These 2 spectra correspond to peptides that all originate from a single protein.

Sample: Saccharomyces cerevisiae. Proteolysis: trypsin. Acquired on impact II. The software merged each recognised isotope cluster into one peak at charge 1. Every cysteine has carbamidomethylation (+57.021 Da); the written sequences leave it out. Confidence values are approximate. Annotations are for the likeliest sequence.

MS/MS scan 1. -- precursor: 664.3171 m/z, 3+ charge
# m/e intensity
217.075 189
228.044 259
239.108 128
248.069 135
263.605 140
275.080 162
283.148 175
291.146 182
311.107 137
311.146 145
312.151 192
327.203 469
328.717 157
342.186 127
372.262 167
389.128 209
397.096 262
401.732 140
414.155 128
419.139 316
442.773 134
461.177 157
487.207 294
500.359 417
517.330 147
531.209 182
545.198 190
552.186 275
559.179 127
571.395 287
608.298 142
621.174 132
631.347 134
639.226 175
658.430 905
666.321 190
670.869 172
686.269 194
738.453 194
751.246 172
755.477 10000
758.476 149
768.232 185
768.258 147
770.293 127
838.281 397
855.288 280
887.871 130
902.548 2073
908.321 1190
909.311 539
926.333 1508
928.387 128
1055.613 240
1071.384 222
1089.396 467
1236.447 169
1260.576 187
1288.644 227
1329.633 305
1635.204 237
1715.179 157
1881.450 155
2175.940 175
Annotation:
- y4+, 500.359
- y5+ +A, 571.395
- y6+ +S, 658.430
- y7+ +P, 755.477
- y8+ +F, 902.548
- b2+ +NC, 275.080
- b3+ +N, 389.128
- b4+ +Y, 552.186
- b5+ +S, 639.226
- b6+ +E, 768.258
- b7+ +S, 855.288
- b8+ +A, 926.333
- b9+ +Y, 1089.396
- b10+ +F, 1236.447
- y7-NH3+, 738.453
- y8-H2O++, 442.773
- b6-NH3+, 751.246
- b7-NH3+, 838.281
- b8-H2O+, 908.321
- b8-NH3+, 909.311
- b9-H2O+, 1071.384
Peptide: NCNYSESAYFPSAVILR
Posterior probability: 0.99
Also possible: none

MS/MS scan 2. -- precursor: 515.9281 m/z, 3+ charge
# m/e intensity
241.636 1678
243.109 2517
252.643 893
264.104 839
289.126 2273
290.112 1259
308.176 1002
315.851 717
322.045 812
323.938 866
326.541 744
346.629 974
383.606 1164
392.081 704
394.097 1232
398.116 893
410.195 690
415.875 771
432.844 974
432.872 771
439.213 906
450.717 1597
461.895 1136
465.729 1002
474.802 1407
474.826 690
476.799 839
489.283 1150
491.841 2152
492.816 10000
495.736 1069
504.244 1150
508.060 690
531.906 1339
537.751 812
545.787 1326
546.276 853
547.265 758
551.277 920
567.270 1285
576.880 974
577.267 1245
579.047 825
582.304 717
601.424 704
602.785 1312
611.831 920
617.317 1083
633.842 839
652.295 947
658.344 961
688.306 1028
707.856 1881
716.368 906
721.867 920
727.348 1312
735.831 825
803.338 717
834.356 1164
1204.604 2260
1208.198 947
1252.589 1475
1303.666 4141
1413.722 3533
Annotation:
- y5+, 577.267
- y8++ +RQE, 495.736
- y10+ +IT, 1204.604
- y11+ +V, 1303.666
- y12++ +Q, 716.368
- b2+ +NQ, 243.109
- y6-H2O+, 688.306
- y9-NH3++, 537.751
- y12-H2O+, 1413.722
- y12-NH3++, 707.856
Peptide: NQVITRQEPDMSK
Posterior probability: 0.99
Also possible: none

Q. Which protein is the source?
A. Putative mitochondrial translation system component PET127 (PET127, P32606).

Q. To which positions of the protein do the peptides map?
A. NCNYSESAYFPSAVILR (301-317), NQVITRQEPDMSK (728-740).

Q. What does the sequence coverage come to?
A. The covered part amounts to 30 of 800 residues (4%).